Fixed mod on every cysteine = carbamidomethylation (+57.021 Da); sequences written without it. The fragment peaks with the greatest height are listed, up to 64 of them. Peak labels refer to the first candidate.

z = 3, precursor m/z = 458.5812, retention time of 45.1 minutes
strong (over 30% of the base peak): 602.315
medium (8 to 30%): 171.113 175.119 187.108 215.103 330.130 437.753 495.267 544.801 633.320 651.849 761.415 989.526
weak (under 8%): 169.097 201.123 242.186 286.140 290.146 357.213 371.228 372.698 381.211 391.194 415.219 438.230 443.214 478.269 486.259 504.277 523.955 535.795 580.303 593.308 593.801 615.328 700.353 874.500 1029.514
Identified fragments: 175.119 (y1), 290.146 (y2), 391.194 (y3), 504.277 (y4), 633.320 (y5), 761.415 (y6), 381.211 (y6 2+), 874.500 (y7), 437.753 (y7 2+), 989.526 (y8), 495.267 (y8 2+), 544.801 (y9 2+), 602.315 (y10 2+), 651.849 (y11 2+), 171.113 (b2), 286.140 (b3), 372.698 (y6-NH3 2+), 535.795 (y9-H2O 2+), 593.308 (y10-H2O 2+), 593.801 (y10-NH3 2+), 187.108 (internal VD-CO), 215.103 (internal VD), 242.186 (internal LK), 330.130 (internal DVD), 357.213 (internal DLK), 371.228 (internal LKE), 443.214 (internal DVDL), 486.259 (internal DLKE)
Possible identities:
* AVDVDLKELTDR - almost certain, 99%
PTMs: none
Elemental formula: C58H100N16O22
Intensity explained: 95%
Backbone bonds with an ion: 11 of 11
Protein: AP2 domain transcription factor AP2XII-1 (AP2XII1, S8EQW3)
Residues: 1766-1777
Taxon: Toxoplasma gondii
Neutral mass: 1372.722 Da
Order taken from the database: none

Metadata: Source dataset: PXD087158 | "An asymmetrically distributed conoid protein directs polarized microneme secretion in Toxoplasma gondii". The biological material was derived from Toxoplasma gondii ME49. Recorded for this sample: extract: streptavidin enrichment of biotinylated proteins, in-gel tryptic digest. The sample was digested using trypsin.